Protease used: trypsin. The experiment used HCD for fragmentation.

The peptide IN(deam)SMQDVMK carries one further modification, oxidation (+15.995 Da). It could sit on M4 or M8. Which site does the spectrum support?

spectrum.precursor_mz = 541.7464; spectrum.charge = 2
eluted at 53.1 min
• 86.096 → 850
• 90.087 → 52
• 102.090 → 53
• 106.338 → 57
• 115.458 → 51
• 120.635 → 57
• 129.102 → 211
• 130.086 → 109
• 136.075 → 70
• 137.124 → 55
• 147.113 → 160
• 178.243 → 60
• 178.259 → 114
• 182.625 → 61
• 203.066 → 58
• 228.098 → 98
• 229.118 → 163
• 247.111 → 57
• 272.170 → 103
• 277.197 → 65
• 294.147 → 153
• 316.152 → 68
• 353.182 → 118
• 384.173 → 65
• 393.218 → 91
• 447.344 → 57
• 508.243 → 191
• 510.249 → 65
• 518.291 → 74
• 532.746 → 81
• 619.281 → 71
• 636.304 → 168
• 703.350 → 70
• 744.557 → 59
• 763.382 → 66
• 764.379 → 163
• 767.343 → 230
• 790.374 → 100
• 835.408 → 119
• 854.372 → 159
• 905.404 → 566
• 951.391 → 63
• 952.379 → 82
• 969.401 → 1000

Ion(s) y(2) at 294.147, y(4) at 508.243 and y(5) at 636.304: match for M8, no match for M4. The site is M8, that is, IN(deam)SMQDVM(ox)K.

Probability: 99%
Peak labels:
- 86.096: imm. L/I
- 129.102: y(1)-H2O
- 130.086: y(1)-NH3
- 147.113: y(1)
- 203.066: int N(deam)S
- 229.118: b(2)
- 247.111: int VM(ox)
- 294.147: y(2)
- 316.152: b(3)
- 384.173: y(6)(2+)
- 393.218: y(3)
- 508.243: y(4)
- 532.746: precursor-H2O(2+)
- 619.281: y(5)-NH3
- 636.304: y(5)
- 767.343: y(6)
- 790.374: y(7)-CH4SO
- 854.372: y(7)
- 905.404: y(8)-CH4SO
- 951.391: y(8)-H2O
- 952.379: y(8)-NH3
- 969.401: y(8)